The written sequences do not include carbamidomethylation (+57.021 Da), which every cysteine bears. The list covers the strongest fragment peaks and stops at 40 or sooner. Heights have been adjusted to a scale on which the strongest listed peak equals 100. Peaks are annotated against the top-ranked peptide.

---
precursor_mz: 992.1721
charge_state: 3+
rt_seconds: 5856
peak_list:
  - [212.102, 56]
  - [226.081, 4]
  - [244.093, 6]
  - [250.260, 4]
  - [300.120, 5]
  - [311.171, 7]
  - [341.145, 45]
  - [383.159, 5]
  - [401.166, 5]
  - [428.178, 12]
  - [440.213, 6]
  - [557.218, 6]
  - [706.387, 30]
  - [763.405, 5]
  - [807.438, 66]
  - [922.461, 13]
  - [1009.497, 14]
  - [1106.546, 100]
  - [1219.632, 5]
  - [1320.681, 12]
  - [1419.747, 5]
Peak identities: internal PN at 212.102 | internal NE-H2O at 226.081 | internal NE at 244.093 | internal PSD at 300.120 | b3 at 311.171 | internal PNE at 341.145 | internal PSDT at 401.166 | internal PNES at 428.178 | b4 at 440.213 | internal PNESE at 557.218 | y6 at 706.387 | y7 at 807.438 | y8 at 922.461 | y9 at 1009.497 | y10 at 1106.546 | y11 at 1219.632 | y12 at 1320.681 | y13 at 1419.747
First choice: VPNESETAETVRLEVTLPSDTPFTSVR (good, 90%)
Modified residues: none
Monoisotopic mass: 2973.4931 Da
Mass error: +0.5 ppm
Bond coverage: 10 of 26
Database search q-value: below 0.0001
Measured neutral mass: 2973.494 Da
Residues whose order the peaks leave open: V1-N3, S5-E14, P22-R27

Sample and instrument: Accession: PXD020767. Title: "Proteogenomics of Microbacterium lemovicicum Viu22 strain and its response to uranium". The biological material was derived from Microbacterium sp. LEw-1055. Experimental condition: strain: Viu22. The peptides result from digestion with trypsin. The experiment used Q Exactive HF as its mass spectrometer.